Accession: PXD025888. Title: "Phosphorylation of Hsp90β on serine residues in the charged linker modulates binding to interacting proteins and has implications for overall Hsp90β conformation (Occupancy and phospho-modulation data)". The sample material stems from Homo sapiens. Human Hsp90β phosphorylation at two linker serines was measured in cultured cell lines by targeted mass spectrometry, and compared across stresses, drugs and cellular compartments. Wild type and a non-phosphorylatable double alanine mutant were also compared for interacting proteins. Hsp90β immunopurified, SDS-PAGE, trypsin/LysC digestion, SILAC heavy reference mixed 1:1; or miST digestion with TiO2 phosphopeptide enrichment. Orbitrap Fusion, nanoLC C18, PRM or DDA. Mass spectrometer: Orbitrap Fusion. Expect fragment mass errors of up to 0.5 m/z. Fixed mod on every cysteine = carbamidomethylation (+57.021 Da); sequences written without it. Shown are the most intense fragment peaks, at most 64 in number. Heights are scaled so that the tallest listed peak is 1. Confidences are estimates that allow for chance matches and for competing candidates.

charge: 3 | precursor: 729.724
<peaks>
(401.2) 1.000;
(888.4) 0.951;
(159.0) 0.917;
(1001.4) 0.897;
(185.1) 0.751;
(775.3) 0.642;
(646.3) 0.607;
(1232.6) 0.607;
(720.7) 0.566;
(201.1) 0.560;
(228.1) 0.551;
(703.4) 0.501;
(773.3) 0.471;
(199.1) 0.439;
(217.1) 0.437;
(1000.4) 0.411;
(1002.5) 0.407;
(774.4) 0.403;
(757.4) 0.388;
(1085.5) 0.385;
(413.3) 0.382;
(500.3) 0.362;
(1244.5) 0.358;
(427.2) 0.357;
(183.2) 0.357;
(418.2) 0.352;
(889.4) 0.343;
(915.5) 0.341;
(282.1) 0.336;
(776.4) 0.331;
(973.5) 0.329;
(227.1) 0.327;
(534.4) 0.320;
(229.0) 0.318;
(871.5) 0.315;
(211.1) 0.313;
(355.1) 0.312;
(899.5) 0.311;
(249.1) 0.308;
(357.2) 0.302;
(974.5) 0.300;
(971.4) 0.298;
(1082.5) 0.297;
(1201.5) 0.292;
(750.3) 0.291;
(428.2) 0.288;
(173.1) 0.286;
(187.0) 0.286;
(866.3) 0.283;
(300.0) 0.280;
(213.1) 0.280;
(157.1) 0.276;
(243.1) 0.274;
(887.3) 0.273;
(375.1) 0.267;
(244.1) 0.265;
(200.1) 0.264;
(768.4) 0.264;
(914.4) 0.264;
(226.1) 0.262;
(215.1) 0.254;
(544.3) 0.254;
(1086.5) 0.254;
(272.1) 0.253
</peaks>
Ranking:
1. R(+10)K(+8)DPELWGSVLLESNPYR(+10): very strong, 99%
Chemical formula: C79[13C]18H151N17[15N]10O29 | Monoisotopic mass: 2186.1478 Da | Explained intensity: 37% | Cleavages seen: 10 of 17 | From protein: Clathrin heavy chain 1 (CLTC, Q00610) | Protein positions: 950-967 | Precursor neutral mass: 2186.150 Da | Order not shown by the fragments: R1-D3, P4-L6, S14-Y17
Peak labels: immonium W (159.0) | y1 (185.1) | b3-17 (401.2) | b3 (418.2) | y3-18 (427.2) | b9^2+ (544.3) | y5 (646.3) | b6 (757.4) | y6 (775.3) | y6 M+1 (776.4) | y7 (888.4) | y7 M+1 (889.4) | b8 (1000.4) | y8 (1001.4) | y8 M+1 (1002.5) | y9-18 (1082.5) | y11 (1244.5)